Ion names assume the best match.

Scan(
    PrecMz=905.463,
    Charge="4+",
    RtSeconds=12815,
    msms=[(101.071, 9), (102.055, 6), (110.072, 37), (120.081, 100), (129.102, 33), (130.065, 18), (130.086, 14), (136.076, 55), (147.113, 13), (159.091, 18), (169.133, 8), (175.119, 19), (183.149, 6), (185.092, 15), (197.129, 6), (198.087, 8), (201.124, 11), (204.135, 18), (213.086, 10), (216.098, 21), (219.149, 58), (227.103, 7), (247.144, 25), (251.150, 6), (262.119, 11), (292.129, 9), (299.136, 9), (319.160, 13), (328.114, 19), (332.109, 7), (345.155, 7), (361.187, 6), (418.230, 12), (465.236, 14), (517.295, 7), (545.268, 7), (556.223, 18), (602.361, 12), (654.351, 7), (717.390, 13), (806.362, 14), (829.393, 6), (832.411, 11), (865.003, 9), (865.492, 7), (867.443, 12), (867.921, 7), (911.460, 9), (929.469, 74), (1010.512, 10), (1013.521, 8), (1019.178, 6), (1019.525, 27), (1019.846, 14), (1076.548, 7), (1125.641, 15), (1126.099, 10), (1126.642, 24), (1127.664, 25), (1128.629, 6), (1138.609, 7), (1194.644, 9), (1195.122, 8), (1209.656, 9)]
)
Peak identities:
101.07  imm. Q
102.06  imm. E
110.07  imm. H
120.08  imm. F
129.10  y1-18
130.09  y1-17
136.08  imm. Y
147.11  y1
185.09  int. PD-28
198.09  int. NT-18
204.14  y2
213.09  int. PD
216.10  int. NT
219.15  a2
247.14  b2
251.15  int. LH
262.12  int. FN
319.16  y3
328.11  int. PDD
361.19  b3
418.23  y4
517.30  y5
545.27  b5-18
556.22  int. PDDLD
654.35  y6
911.46  y8
929.47  y17-17^2+
1010.51  y9
1019.18  y27^3+
1019.53  y18^2+
1138.61  y10
1209.66  y11
Call: VFNTTPDDLDLHVIYDVSHNIAKVEQHVVDGK with an M+1 precursor
Conf.: 0.90
Formula: C161H249N43O52 | Calculated monoisotopic mass: 3616.8162 Da | Matched intensity: 65% | Backbone bonds with an ion: 14 of 31 | Protein match: RNA-splicing ligase RtcB homolog (RTCB, Q9Y3I0) | Protein positions: 335-366 | Organism: Homo sapiens | Order not shown by the fragments: V1-F2, P6-I14, Y15-I21, E25-Q26

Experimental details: Taxon: Homo sapiens. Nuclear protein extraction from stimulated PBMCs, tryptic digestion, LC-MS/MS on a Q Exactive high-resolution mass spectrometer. Recorded for this sample: material: peripheral blood mononuclear cells; treatment: inflammatory stimulation; extract: nuclear proteins; method: Q Exactive LC-MS/MS. Proteolysis was carried out with trypsin. Ions fragmented via HCD.